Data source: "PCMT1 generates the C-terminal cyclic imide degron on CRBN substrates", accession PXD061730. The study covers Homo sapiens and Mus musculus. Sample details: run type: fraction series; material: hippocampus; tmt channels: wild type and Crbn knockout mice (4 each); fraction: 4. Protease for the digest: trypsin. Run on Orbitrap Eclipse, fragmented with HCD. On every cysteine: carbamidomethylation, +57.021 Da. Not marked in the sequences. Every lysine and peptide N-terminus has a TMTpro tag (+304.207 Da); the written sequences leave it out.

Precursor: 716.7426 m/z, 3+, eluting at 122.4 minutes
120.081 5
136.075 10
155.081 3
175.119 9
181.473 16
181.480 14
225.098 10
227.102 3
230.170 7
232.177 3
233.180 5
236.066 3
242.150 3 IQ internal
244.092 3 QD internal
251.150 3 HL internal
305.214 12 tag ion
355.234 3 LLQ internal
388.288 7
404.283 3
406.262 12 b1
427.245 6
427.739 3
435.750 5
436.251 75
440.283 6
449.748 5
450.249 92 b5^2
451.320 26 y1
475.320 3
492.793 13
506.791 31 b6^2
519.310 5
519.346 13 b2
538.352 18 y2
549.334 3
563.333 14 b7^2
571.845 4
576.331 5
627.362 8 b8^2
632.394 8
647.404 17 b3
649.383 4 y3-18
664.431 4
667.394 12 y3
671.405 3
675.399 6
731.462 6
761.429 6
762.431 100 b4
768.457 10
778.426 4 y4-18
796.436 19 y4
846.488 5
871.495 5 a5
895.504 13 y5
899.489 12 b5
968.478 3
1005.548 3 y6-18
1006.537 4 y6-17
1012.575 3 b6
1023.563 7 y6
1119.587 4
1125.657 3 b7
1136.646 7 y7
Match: TIQDHLLQVEESK
Match confidence: secure, 99%
Mods: only the fixed ones; Precursor error: -1.1 ppm; Explained intensity: 61%; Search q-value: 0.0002; Source protein: Nucleoprotein TPR (Tpr, F6ZDS4); Protein's organism: Mus musculus
Likely co-fragmented peptide: VDLVDESGYVPGYK (3+, m/z 717.06): b2 519.310, b3 632.394, y3 671.405, b4 731.462, y4 768.457, b5 846.488, b8 1119.587